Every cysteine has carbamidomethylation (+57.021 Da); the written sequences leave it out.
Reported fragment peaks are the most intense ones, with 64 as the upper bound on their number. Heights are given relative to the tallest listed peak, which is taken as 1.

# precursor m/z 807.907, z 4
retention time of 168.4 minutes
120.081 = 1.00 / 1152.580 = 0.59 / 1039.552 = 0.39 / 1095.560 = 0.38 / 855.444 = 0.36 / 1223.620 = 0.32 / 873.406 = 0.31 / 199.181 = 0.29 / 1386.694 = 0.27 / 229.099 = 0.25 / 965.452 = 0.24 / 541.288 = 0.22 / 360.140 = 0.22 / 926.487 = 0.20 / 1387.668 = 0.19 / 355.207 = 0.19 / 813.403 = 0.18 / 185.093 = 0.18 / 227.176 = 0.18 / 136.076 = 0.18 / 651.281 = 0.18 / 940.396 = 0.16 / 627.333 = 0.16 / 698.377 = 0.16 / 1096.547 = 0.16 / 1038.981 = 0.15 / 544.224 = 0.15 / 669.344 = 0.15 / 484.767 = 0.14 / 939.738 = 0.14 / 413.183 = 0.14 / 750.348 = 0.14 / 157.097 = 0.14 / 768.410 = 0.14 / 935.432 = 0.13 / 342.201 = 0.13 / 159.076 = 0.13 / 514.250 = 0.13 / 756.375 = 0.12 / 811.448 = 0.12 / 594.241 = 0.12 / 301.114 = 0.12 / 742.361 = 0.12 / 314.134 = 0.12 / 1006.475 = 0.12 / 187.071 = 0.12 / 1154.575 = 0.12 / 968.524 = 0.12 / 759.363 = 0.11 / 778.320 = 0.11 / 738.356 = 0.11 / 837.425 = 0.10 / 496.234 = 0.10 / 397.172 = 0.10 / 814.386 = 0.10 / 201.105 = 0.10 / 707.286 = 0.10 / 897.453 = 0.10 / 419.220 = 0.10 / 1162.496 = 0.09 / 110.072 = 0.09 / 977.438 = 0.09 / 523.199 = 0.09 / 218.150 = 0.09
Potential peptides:
1) ILDPDTTVLAIFPSPMMYAGPTEVQWHAK: confident
Modified residues: none; Molecular formula: C149H226N34O42S2; Theoretical neutral mass: 3227.6035 Da; Intensity explained: 72%; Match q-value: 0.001; Protein: Uncharacterized protein (DPMN_027140, A0A9D4LU75)
Assignments: [(110.07, "immonium H"), (120.08, "immonium F"), (136.08, "immonium Y"), (157.10, "int(PS-CO)"), (185.09, "int(PS)"), (199.18, "a2"), (201.11, "int(PM-CO)"), (218.15, "y2"), (227.18, "b2"), (229.10, "int(PM)"), (314.13, "int(PDT)"), (342.20, "b3"), (355.21, "y3"), (360.14, "int(PMM)"), (413.18, "int(PSPM)"), (514.25, "int(PDTTV)"), (523.20, "int(PMMY)"), (541.29, "y4"), (544.22, "int(PSPMM)"), (594.24, "int(PMMYA)"), (627.33, "int(PDTTVL)"), (669.34, "y5"), (707.29, "int(PSPMMY)"), (738.36, "b7-H2O"), (750.35, "y13-H2O²⁺"), (756.38, "b7"), (759.36, "y13²⁺"), (768.41, "y6"), (837.43, "b8-H2O"), (855.44, "b8"), (873.41, "y15²⁺"), (897.45, "y7"), (965.45, "y17²⁺"), (968.52, "b9"), (1038.98, "y18²⁺"), (1039.55, "b10"), (1095.56, "y9"), (1152.58, "y10"), (1223.62, "y11"), (1386.69, "y12")]

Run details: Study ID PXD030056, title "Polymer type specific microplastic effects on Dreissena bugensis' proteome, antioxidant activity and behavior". Organism of origin: Dreissena rostriformis bugensis. Recorded for this sample: material: digestive gland. Enzymatic digestion was performed using trypsin. These spectra were measured on Q Exactive HF-X.